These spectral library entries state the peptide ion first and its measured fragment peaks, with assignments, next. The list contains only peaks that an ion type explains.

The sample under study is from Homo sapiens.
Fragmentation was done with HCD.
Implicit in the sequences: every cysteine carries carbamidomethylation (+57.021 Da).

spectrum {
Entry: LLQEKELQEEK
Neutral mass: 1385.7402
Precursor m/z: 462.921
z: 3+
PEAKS
(129.10 80) [y1-18]
(130.09 25) [y1-17]
(147.11 48) [y1]
(199.18 99) [a2]
(227.18 24) [b2]
(258.14 18) [y2-18]
(276.15 18) [y2]
(547.30 23) [b9-18(2+)]
(571.79 65) [y9-18(2+)]
(572.28 100) [y9-17(2+)]
(580.80 23) [y9(2+)]
(637.34 44) [y10(2+)]
(646.34 18) [y5]
(775.38 22) [y6]
(903.48 13) [y7]
(1032.52 18) [y8]
}
Assignment confidence: 0.99

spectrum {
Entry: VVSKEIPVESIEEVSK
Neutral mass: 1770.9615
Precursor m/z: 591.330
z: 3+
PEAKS
(102.06 48) [imm E]
(129.10 92) [y1-18]
(130.09 23) [y1-17]
(147.11 38) [y1]
(169.13 31) [internal PV-28]
(171.15 83) [a2]
(173.13 42) [internal SI-28]
(197.13 27) [internal PV]
(199.14 50) [b2]
(201.12 40) [internal SI]
(216.13 21) [y2-18]
(234.14 32) [y2]
(333.21 22) [y3]
(377.23 41) [b7(2+)]
(458.26 29) [internal SKEI]
(462.25 21) [y4]
(656.40 89) [b6]
(787.42 20) [y14(2+)]
(791.42 93) [y7]
(852.53 28) [b8]
(902.45 27) [y8-18]
(920.46 100) [y8]
(1116.58 59) [y10]
}
Assignment confidence: 0.99

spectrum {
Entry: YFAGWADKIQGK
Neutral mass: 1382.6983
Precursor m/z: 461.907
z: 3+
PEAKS
(120.08 48) [imm F]
(129.10 17) [y1-18]
(130.09 5) [y1-17]
(136.08 100) [imm Y]
(147.11 7) [y1]
(159.09 29) [imm W]
(191.12 7) [internal FA-28]
(204.13 12) [y2]
(216.11 6) [internal GW-28]
(219.11 4) [internal FA]
(244.11 7) [internal GW]
(283.14 35) [a2]
(311.14 5) [b2]
(315.14 4) [internal AGW]
(332.19 7) [y3]
(445.28 6) [y4]
(473.26 8) [y8(2+)]
(501.77 19) [y9(2+)]
(537.29 29) [y10(2+)]
(573.37 7) [y5]
(610.83 11) [y11(2+)]
(688.40 12) [y6]
(759.44 27) [y7]
(1002.54 8) [y9]
}
Assignment confidence: 0.99

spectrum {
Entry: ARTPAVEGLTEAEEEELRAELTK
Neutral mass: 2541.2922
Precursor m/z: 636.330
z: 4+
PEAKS
(102.05 36) [imm E]
(129.10 31) [y1-18]
(130.09 21) [y1-17]
(147.11 36) [y1]
(187.07 18) [internal EG]
(215.14 14) [internal LT]
(231.10 18) [internal TE]
(248.16 22) [y2]
(300.15 15) [internal AVE]
(391.71 16) [b8(2+)]
(497.28 55) [b5]
(568.35 17) [a6]
(596.35 57) [b6]
(609.32 16) [y10(2+)]
(673.84 27) [y11(2+)]
(709.36 92) [y12(2+)]
(725.39 24) [b7]
(764.87 17) [y13-18(2+)]
(773.88 75) [y13(2+)]
(782.41 73) [b8]
(824.41 100) [y14(2+)]
(895.49 21) [b9]
(900.44 15) [y16-18(2+)]
(909.46 22) [y16(2+)]
(909.96 31) [y16(2+) 13C]
}
Assignment confidence: 0.99